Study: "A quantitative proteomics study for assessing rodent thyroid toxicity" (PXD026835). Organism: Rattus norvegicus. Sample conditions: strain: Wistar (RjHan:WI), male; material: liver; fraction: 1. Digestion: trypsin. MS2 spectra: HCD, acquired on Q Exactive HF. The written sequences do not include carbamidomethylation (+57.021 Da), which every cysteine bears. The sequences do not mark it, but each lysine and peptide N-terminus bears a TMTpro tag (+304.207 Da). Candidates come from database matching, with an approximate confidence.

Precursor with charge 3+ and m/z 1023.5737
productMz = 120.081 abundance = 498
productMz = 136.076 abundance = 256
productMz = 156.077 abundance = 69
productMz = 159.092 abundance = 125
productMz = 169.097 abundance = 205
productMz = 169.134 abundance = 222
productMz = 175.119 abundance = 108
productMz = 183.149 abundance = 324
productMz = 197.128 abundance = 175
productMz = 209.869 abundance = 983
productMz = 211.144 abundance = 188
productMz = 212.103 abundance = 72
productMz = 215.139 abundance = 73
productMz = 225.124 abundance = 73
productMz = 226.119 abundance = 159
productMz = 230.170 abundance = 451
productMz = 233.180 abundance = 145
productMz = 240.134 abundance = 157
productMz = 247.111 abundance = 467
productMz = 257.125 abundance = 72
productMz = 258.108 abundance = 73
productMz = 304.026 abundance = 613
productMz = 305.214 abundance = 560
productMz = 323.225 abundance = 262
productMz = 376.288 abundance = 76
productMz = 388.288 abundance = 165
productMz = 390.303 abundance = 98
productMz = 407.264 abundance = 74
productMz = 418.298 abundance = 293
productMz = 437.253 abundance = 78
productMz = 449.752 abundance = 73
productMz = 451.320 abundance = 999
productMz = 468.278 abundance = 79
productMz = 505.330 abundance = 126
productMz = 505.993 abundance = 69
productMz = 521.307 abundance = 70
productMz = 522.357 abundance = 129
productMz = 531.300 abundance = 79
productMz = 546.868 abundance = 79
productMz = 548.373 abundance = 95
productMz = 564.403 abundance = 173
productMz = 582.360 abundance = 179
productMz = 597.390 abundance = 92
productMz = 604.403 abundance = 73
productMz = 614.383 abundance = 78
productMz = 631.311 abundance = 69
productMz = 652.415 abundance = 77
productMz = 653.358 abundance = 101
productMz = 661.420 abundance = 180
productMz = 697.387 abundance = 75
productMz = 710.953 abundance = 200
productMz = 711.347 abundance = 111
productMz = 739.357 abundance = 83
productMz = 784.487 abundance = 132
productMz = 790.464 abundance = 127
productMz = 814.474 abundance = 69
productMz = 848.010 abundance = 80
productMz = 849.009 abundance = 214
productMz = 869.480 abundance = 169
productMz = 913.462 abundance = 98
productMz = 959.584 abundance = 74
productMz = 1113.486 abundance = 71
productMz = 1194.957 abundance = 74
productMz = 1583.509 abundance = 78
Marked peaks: 120.081 [imm. F], 305.214 [tag ion], 390.303 [a1], 418.298 [b1], 451.320 [y1], 546.868 [b4^2], 582.360 [y2], 597.390 [b5^2], 652.415 [b6-H2O^2], 661.420 [b6^2], 697.387 [y3], 710.953 [b7^2], 784.487 [b8^2], 849.009 [b9^2], 913.462 [y5]
Leading candidate: IKELTQVFEFQLASEDMK [confident, 99%]
Modified residues: only the fixed ones
Theoretical neutral mass: 3067.7085 Da
Mass error: -3.0 ppm
Intensity explained: 33%
Bond coverage: 11 of 17
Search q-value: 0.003
Observed mass: 3067.699 Da